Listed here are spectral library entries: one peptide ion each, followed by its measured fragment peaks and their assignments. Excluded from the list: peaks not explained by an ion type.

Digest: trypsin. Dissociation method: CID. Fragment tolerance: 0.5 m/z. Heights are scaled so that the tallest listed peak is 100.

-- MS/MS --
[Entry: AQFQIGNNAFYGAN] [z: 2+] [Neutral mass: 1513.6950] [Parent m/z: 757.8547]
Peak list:
'1255.56' '18' b11 M+1,
'1254.55' '24' b11,
'1237.56' '22' b11-NH3,
'1168.52' '14' y11,
'1092.51' '18' b10 M+1,
'1091.50' '34' b10,
'1040.42' '22' y10,
'928.34' '25' y9 M+1,
'927.36' '56' y9,
'873.39' '10' b8,
'748.66' '100' parent-H2O^2,
'588.22' '40' b5,
'571.11' '40' y5,
'475.24' '18' b4,
'424.09' '18' y4
Confidence: 99%

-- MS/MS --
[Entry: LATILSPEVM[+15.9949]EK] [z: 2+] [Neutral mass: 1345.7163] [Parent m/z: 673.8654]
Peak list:
'1200.48' '5' b11,
'1071.55' '4' b10,
'1061.44' '6' y9,
'949.45' '6' y8 M+1,
'948.42' '30' y8,
'924.58' '4' b9,
'836.33' '19' y7 M+1,
'835.34' '76' y7,
'749.28' '10' y6 M+1,
'748.30' '41' y6,
'664.83' '100' parent-H2O^2,
'600.21' '6' b6 M+1,
'599.22' '14' b6,
'572.85' '11' y10-H2O^2,
'513.37' '6' b5 M+1,
'512.24' '26' b5,
'495.09' '6' b5-H2O M+1,
'494.20' '19' b5-H2O,
'484.37' '8' a5,
'423.28' '4' y3,
'399.17' '7' b4,
'381.24' '7' b4-H2O
Confidence: 99%

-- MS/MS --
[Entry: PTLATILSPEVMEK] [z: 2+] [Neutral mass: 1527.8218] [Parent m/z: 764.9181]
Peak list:
'1330.58' '11' y12,
'1217.64' '10' y11,
'1147.65' '18' y10 M+1,
'1146.67' '36' y10,
'1046.56' '13' y9 M+1,
'1045.53' '25' y9,
'1028.52' '19' y9-NH3,
'933.43' '36' y8 M+1,
'932.46' '71' y8,
'820.36' '27' y7 M+1,
'819.34' '100' y7,
'780.37' '7' b8-H2O M+1,
'779.44' '12' b8-H2O,
'755.54' '64' parent-H2O^2,
'733.35' '18' y6 M+1,
'732.42' '47' y6,
'711.35' '10' b7 M+1,
'710.40' '27' b7,
'693.38' '17' b7-H2O M+1,
'692.38' '38' b7-H2O,
'597.36' '33' b6,
'580.25' '9' b6-H2O M+1,
'579.27' '31' b6-H2O,
'484.19' '10' b5,
'466.16' '10' b5-H2O,
'383.17' '9' b4,
'312.06' '8' b3
Confidence: 99%

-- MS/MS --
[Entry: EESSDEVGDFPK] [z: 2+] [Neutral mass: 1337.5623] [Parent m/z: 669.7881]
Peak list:
'1081.50' '9' y10 M+1,
'1080.40' '26' y10,
'1077.34' '9' b10-H2O,
'993.38' '13' y9,
'948.35' '10' b9,
'906.40' '24' y8,
'791.37' '11' y7,
'758.21' '46' b7-H2O,
'663.30' '10' y6 M+1,
'662.33' '46' y6,
'660.94' '84' parent-H2O^2,
'659.14' '33' b6-H2O,
'564.24' '28' y5 M+1,
'563.22' '100' y5,
'540.87' '20' y10^2,
'530.14' '19' b5-H2O,
'391.24' '24' y3,
'328.04' '9' b3-H2O,
'244.13' '12' y2
Confidence: 99%

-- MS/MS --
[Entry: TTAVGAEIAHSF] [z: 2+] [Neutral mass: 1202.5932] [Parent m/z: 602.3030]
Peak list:
'1002.44' '6' y10 M+1,
'1001.47' '19' y10,
'930.37' '7' y9,
'832.22' '28' y8 M+1,
'831.34' '58' y8,
'814.39' '9' b9,
'774.25' '11' y7,
'743.33' '9' b8,
'703.32' '21' y6,
'630.19' '13' b7,
'593.48' '100' parent-H2O^2,
'574.32' '21' y5,
'461.15' '19' y4,
'430.28' '6' b5,
'390.20' '13' y3,
'373.08' '16' b4,
'345.23' '8' a4,
'274.08' '12' b3,
'202.99' '8' b2
Confidence: 99%